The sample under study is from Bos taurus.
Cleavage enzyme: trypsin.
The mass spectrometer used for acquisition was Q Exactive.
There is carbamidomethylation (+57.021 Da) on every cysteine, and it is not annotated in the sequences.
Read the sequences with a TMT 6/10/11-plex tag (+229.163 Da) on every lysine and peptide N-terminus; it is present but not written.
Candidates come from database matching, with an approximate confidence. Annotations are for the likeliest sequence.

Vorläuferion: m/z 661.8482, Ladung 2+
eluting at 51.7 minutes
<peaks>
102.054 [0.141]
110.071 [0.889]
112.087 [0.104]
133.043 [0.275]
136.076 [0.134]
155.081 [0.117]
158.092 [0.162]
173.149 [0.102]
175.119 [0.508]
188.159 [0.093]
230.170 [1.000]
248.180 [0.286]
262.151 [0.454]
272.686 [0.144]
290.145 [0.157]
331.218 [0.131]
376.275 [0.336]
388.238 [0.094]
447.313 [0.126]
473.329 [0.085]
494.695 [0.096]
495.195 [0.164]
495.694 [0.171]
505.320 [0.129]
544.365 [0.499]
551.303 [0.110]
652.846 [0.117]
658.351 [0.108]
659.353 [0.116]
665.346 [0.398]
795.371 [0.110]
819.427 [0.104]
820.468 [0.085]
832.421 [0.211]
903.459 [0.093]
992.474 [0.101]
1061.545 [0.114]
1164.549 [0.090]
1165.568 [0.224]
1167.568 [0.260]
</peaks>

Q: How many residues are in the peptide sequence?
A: Length: 10 residues.

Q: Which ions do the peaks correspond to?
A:
ion	m/z
immonium E	102.054
immonium R-NH3	112.087
immonium Y	136.076
y1-NH3+	158.092
y1+	175.119
intact tag	230.170
y2+	262.151
b1+	331.218
b2+	388.238
b3+	551.303
precursor-H2O++	652.846
y6+	658.351
b4+	665.346
y9+	992.474
b8+	1061.545

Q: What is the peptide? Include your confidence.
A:
1. TGYNPGLESR | 0.99